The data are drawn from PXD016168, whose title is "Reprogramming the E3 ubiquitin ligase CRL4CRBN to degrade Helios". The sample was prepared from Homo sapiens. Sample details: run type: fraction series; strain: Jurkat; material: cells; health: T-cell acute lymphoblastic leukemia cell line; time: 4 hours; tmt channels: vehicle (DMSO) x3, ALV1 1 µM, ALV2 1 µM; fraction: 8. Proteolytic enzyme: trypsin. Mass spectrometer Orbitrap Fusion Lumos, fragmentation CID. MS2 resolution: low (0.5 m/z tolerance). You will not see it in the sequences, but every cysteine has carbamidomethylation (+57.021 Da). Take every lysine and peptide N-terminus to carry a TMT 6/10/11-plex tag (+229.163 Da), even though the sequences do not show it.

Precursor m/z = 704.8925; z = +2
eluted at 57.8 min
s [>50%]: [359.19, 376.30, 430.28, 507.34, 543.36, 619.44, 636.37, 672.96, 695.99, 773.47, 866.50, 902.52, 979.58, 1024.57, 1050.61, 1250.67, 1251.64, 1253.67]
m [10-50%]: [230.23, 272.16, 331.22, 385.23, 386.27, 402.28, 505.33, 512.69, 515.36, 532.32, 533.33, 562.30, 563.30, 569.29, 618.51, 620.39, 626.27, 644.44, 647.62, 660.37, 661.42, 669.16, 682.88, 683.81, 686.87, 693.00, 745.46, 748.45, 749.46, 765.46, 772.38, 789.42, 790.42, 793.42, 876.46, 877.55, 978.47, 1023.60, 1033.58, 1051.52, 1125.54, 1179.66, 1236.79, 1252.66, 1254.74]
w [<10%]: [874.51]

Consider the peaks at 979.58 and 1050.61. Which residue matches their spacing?
The difference is 71.03, which corresponds to alanine (A), residue mass 71.04.

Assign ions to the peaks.
331.22  a1
359.19  b1
376.30  y1
402.28  a2
430.28  b2
507.34  y2
515.36  a3
543.36  b3
636.37  y3
644.44  b4
695.99  precursor-H2O²⁺
745.46  a5
765.46  y4
773.47  b5
866.50  y5
874.51  a6
902.52  b6
979.58  y6
1033.58  b7
1050.61  y7
1051.52  y7 M+1

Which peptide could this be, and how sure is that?
EALTEEMK, firm, 99%